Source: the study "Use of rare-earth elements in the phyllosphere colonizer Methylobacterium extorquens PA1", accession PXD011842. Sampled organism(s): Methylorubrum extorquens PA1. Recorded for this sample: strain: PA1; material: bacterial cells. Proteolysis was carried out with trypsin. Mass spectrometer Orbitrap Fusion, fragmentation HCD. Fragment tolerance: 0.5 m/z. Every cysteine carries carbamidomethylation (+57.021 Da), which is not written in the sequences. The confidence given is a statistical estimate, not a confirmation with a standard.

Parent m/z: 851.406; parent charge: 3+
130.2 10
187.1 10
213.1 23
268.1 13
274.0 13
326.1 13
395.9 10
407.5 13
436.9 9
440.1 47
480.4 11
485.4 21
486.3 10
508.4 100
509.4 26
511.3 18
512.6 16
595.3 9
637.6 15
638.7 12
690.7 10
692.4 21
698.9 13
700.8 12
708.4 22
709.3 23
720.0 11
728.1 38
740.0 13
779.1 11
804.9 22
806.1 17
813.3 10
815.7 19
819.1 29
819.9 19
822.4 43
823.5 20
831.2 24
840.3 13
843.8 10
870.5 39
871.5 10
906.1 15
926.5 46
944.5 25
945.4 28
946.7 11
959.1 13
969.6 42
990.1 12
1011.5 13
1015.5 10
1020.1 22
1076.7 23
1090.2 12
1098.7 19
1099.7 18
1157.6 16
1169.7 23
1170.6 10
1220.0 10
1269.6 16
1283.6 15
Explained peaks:
y8²⁺ 485.4
y4 508.4
y4 M+1 509.4
y5 637.6
b15²⁺ 692.4
y12²⁺ 698.9
y6 708.4
b16²⁺ 728.1
y14²⁺ 804.9
y7 822.4
y7 M+1 823.5
b11 944.5
y8 or y17²⁺ 969.6
y9 or y21²⁺ 1098.7
y10 1169.7
y10 M+1 1170.6
b14 1269.6
y11 1283.6
Top candidate: PTGTGSGGSELPDLNAEFNAEPHVR
Confidence in the match: very high, 99%
Not ruled out: none found
Chemical formula: C108H166N32O40
Monoisotopic mass: 2551.1939 Da
Matched intensity: 39%
Backbone bonds with an ion: 10 of 24
Neutral mass: 2551.196 Da
Termini: one end was not made by the enzyme
Order taken from the database: P1-L11, P12-D13, P22-R25